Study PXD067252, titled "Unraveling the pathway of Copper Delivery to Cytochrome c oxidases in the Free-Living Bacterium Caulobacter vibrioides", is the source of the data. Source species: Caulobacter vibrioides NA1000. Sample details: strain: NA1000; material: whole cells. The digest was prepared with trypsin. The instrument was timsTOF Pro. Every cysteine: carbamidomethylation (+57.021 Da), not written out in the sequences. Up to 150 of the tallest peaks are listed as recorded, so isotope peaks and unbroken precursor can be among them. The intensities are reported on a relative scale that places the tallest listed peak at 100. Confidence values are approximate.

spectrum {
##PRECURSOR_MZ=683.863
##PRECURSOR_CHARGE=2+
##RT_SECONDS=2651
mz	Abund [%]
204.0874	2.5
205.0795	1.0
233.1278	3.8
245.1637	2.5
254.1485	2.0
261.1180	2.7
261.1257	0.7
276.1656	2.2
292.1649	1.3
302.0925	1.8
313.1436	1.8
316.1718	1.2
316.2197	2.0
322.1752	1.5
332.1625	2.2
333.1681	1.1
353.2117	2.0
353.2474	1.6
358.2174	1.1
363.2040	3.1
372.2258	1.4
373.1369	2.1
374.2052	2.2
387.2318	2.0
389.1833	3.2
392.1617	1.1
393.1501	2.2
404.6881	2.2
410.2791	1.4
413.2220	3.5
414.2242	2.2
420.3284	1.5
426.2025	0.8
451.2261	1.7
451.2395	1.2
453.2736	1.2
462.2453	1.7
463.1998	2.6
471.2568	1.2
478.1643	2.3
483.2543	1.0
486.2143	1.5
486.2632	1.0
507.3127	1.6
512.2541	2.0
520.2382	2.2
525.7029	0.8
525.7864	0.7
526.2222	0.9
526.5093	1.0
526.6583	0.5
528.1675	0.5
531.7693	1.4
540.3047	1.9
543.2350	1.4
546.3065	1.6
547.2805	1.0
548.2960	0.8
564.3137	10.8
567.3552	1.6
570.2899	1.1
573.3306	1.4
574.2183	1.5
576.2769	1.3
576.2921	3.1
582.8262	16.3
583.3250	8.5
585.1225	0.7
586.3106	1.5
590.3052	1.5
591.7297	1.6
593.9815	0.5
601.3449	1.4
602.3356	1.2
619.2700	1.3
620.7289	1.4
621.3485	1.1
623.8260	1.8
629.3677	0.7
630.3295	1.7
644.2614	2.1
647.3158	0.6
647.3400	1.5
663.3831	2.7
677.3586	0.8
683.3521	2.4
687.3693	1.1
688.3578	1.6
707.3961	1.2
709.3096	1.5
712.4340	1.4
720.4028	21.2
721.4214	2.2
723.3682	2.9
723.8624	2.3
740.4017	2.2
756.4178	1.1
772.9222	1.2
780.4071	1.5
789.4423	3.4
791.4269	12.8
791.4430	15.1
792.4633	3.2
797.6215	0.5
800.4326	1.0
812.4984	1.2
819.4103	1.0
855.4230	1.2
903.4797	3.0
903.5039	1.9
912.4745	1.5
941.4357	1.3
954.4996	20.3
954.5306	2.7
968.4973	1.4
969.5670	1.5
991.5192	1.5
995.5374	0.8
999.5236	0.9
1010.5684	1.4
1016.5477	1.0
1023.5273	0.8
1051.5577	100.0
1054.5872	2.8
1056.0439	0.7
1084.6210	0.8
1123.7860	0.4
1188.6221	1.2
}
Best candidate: MALPYAGVLEFR (prob. 99%)
Elemental formula: C64H99N15O16S; Calculated mass: 1365.7115 Da; Matched intensity: 56%; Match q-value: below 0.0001; From protein: NTF2 superfamily protein (CCNA_03898, A0A0H3ICS7); Residues whose order the peaks leave open: M1-A2, E10-R12
Assignments: 451.2261 y3, 564.3137 y4, 663.3831 y5, 720.4028 y6, 791.4430 y7, 954.4996 y8, 1051.5577 y9, 582.8262 y10 2+, 316.1718 b3, 413.2220 b4, 576.2921 b5, 647.3158 b6, 546.3065 y4-H2O, 547.2805 y4-NH3, 233.1278 int PY-CO, 261.1257 int PY, 332.1625 int PYA, 374.2052 int LPY, 389.1833 int PYAG, 333.1681 int PYA iso1, 583.3250 y10 2+ iso1